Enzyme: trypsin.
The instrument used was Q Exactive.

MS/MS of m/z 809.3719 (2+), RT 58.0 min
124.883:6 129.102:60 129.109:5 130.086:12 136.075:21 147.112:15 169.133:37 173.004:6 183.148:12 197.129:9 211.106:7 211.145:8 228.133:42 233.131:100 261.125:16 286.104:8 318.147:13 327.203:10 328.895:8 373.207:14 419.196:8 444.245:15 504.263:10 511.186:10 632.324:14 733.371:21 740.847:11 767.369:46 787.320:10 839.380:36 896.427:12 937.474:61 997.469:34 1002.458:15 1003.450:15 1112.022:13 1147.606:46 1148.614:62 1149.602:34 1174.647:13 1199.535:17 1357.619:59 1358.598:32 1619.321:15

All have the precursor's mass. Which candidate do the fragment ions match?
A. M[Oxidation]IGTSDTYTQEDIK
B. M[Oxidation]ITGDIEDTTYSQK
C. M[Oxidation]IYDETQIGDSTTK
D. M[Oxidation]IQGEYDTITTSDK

Option A. Count the b and y ions that match: 11 for A, 5 for B, 3 for C and 3 for D.

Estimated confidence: 99%
Annotated peaks: y1-H2O at 129.102 | y1-NH3 at 130.086 | imm. Y at 136.075 | y1 at 147.112 | b2-CH4SO at 197.129 | a2 at 233.131 | b2 at 261.125 | b3 at 318.147 | b4 at 419.196 | y4 at 504.263 | y5 at 632.324 | y6 at 733.371 | y7 at 896.427 | y8 at 997.469 | y10 at 1199.535 | y12 at 1357.619